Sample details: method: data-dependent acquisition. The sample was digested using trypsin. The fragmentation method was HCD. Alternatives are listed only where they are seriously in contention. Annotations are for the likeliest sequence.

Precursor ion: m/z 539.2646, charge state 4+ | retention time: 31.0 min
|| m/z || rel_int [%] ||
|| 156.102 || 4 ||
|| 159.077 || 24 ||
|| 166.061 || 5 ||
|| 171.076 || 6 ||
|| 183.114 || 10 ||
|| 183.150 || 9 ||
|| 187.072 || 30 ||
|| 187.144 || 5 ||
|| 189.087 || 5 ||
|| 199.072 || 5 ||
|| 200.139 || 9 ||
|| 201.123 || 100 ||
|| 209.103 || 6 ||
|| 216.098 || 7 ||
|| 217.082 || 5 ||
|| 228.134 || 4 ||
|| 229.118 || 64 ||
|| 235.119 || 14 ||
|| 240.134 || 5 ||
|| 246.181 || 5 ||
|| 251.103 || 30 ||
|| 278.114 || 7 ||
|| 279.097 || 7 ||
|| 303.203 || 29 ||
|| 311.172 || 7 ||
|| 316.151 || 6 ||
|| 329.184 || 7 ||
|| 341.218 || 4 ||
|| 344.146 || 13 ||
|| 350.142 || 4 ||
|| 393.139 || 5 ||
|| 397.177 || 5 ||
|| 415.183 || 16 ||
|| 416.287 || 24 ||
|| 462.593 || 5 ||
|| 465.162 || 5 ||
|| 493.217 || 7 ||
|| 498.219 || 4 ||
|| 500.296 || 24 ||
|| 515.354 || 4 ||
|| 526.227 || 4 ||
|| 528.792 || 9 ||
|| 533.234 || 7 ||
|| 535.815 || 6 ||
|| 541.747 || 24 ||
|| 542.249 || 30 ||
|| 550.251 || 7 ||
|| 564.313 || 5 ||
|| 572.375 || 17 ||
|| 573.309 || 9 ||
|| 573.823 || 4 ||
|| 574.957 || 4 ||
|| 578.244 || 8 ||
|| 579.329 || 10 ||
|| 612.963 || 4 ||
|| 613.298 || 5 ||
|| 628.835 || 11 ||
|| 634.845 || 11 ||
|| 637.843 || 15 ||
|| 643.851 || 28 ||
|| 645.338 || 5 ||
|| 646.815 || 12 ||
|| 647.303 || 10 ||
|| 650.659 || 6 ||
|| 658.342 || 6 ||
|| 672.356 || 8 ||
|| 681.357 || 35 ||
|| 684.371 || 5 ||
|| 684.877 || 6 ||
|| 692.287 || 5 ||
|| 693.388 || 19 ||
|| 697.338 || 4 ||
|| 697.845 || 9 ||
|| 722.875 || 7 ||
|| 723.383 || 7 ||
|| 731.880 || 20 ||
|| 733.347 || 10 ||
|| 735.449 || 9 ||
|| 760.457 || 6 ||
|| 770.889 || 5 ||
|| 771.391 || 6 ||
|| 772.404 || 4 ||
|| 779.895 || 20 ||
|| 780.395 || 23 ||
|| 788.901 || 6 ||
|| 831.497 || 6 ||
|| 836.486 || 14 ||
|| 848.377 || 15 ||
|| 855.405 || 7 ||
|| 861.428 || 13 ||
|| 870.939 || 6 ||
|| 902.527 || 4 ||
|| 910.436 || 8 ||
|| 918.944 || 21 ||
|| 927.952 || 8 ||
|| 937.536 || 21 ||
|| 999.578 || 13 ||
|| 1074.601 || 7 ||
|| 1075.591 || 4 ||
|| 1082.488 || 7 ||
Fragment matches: 246.181 -> y2; 303.203 -> y3; 416.287 -> y4; 515.354 -> y5; 572.375 -> y6; 836.486 -> y8; 937.536 -> y9; 1074.601 -> y10; 637.843 -> y12++; 681.357 -> y13++; 731.880 -> y14++; 788.901 -> y15++; 927.952 -> y17++; 187.072 -> b2; 415.183 -> b4; 578.244 -> b5; 692.287 -> b6; 528.792 -> y10-H2O++; 564.313 -> y11-H2O++; 628.835 -> y12-H2O++; 672.356 -> y13-H2O++; 722.875 -> y14-H2O++; 779.895 -> y15-H2O++; 780.395 -> y15-NH3++; 861.428 -> y16-H2O++; 918.944 -> y17-H2O++; 159.077 -> a2; 550.251 -> a5; 344.146 -> internal DID; 393.139 -> internal DYN; 723.383 -> y14-H2O++ iso1
Sequences that fit: {"ADIDYNTSEAHTTYGVIGVK": "70%", "ADIDYNTSEAHTTYGVLGVK": "25%"}
These differ only by I and L, which have the same mass.
Probably co-isolated: DLVESAPAALKEGVSK, 3+, precursor 538.63. Ions: 229.118 -> b2; 760.457 -> y7; 831.497 -> y8; 902.527 -> y9; 999.578 -> y10